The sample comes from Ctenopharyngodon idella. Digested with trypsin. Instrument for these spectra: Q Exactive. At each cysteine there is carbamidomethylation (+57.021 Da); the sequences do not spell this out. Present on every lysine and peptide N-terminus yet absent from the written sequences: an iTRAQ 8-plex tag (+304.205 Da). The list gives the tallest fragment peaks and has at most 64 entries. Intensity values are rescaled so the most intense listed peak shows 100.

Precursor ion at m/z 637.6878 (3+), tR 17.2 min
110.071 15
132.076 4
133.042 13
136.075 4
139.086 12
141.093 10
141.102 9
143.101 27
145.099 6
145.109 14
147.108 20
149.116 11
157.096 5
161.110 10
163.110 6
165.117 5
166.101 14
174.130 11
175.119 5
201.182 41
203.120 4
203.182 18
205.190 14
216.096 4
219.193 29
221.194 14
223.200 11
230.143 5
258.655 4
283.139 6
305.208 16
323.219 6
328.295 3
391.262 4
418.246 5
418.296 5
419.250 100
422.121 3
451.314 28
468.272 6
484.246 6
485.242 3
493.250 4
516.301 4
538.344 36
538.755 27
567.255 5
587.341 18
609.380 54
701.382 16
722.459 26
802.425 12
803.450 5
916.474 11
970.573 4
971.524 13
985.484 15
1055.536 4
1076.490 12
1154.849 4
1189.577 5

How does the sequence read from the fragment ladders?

The precursor ion at m/z 637.6878 carries charge 3+, so its neutral mass is 1910.042 Da.

y series, C-terminal residue first, counted from water plus a proton (19.018):
y1 451.314: +432.296 = K(+304.21)
y2 538.344: +87.030 = S
y3 609.380: +71.036 = A
y4 722.459: +113.079 = L/I
Remainder from the last y ion to MH+: 1188.59 = a gap, not read here

From the N-terminus, the b series, with one proton (1.007) as its origin:
b1 419.250: +418.243 = N with the terminal +304.21
b2 516.301: +97.051 = P
b3 587.341: +71.040 = A
b4 701.382: +114.041 = N
b5 802.425: +101.043 = T
b6 916.474: +114.049 = N
b7 1076.490: +160.016 = C(+57.02)
b8 1189.577: +113.087 = L/I

The matched sequence, NPANTNCLIASK, has a theoretical mass of 1910.051 Da. Telling L from I takes more than these masses.

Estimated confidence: secure
Annotation: {"C(cam) immonium": 133.042, "NT internal": 216.096, "PAN internal": 283.139, "intact tag": 305.208, "a1": 391.262, "b1": 419.250, "y1": 451.314, "b2": 516.301, "y2": 538.344, "b3": 587.341, "y3": 609.380, "b4": 701.382, "y4": 722.459, "b5": 802.425, "b6": 916.474, "b7": 1076.490, "b8": 1189.577}